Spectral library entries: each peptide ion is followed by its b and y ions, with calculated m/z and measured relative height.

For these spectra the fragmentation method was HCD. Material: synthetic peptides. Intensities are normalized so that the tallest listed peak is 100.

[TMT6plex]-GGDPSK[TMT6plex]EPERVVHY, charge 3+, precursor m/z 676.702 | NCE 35
182.081 [6] <y1>
287.192 [3] <b1>
319.140 [17] <y2>
344.213 [2] <b2>
418.208 [2] <y3>
459.240 [100] <b3>
500.795 [5] <b6²⁺>
565.316 [20] <b7²⁺>
673.378 [5] <y5>
678.364 [5] <b9²⁺>
693.391 [2] <y9²⁺>
756.415 [3] <b10²⁺>
785.433 [86] <y11²⁺>
805.949 [3] <b11²⁺>
855.483 [5] <b12²⁺>
899.473 [9] <y7>

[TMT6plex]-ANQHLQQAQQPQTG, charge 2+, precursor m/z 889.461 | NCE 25
402.198 [100] <y4>
525.288 [7] <b7²⁺>
530.257 [11] <y5>
543.309 [4] <b3>
560.807 [7] <b8²⁺>
624.836 [18] <b9²⁺>
680.368 [19] <b4>
688.865 [68] <b10²⁺>
737.392 [4] <b11²⁺>
793.452 [15] <b5>
801.421 [17] <b12²⁺>
851.945 [9] <b13²⁺>
921.510 [10] <b6>
1049.569 [13] <b7>
1120.606 [11] <b8>
1248.665 [18] <b9>
1376.723 [56] <b10>

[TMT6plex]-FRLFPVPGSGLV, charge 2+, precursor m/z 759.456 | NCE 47
118.086 [16] <y1>
231.170 [40] <y2>
377.239 [54] <b1>
495.310 [42] <b6²⁺>
529.298 [44] <y6>
533.340 [100] <b2>
543.837 [16] <b7²⁺>
572.347 [42] <b8²⁺>
615.863 [14] <b9²⁺>
644.374 [12] <b10²⁺>
646.424 [33] <b3>
793.492 [42] <b4>
890.545 [30] <b5>
989.613 [33] <b6>
1230.720 [7] <b9>

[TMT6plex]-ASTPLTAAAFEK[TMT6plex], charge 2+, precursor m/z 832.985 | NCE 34
301.207 [62] <b1>
376.276 [75] <y1>
388.239 [69] <b2>
489.287 [100] <b3>
505.318 [30] <y2>
586.340 [1] <b4>
588.845 [3] <y9²⁺>
639.369 [1] <y10²⁺>
652.387 [30] <y3>
699.424 [17] <b5>
723.424 [27] <y4>
794.461 [25] <y5>
800.472 [17] <b6>
865.498 [18] <y6>
871.509 [15] <b7>
942.546 [15] <b8>
966.546 [16] <y7>
1013.583 [13] <b9>
1079.630 [4] <y8>
1160.651 [5] <b10>
1176.683 [38] <y9>
1277.730 [4] <y10>
1289.694 [4] <b11>
1364.762 [5] <y11>

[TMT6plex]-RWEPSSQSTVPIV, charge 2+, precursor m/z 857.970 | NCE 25
328.223 [92] <y3>
644.828 [33] <b9²⁺>
694.362 [100] <b10²⁺>
701.393 [8] <b3>
742.888 [8] <b11²⁺>
799.430 [33] <b12²⁺>
1387.717 [42] <b10>

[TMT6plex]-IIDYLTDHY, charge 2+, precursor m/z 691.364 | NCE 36
319.140 [44] <y2>
343.254 [28] <b1>
434.167 [11] <y3>
456.338 [17] <b2>
535.215 [9] <y4>
571.365 [100] <b3>
600.827 [16] <b8²⁺>
648.299 [4] <y5>
734.429 [73] <b4>
811.362 [6] <y6>
847.513 [35] <b5>
926.389 [2] <y7>
948.560 [12] <b6>
1039.473 [2] <y8>
1063.587 [74] <b7>

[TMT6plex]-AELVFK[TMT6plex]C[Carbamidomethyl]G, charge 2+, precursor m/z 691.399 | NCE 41
236.070 [3] <y2>
301.207 [31] <b1>
430.250 [100] <b2>
543.334 [84] <b3>
573.868 [4] <b6²⁺>
593.328 [23] <y3>
642.402 [51] <b4>
740.396 [29] <y4>
789.471 [15] <b5>
839.465 [11] <y5>
952.549 [5] <y6>
1081.591 [3] <y7>

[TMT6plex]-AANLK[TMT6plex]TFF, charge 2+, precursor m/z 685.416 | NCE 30
301.207 [38] <b1>
372.244 [33] <b2>
478.818 [47] <b5²⁺>
486.287 [15] <b3>
529.342 [65] <b6²⁺>
599.371 [24] <b4>
602.876 [100] <b7²⁺>
771.460 [14] <y4>
884.544 [7] <y5>
998.587 [17] <y6>
1069.624 [23] <y7>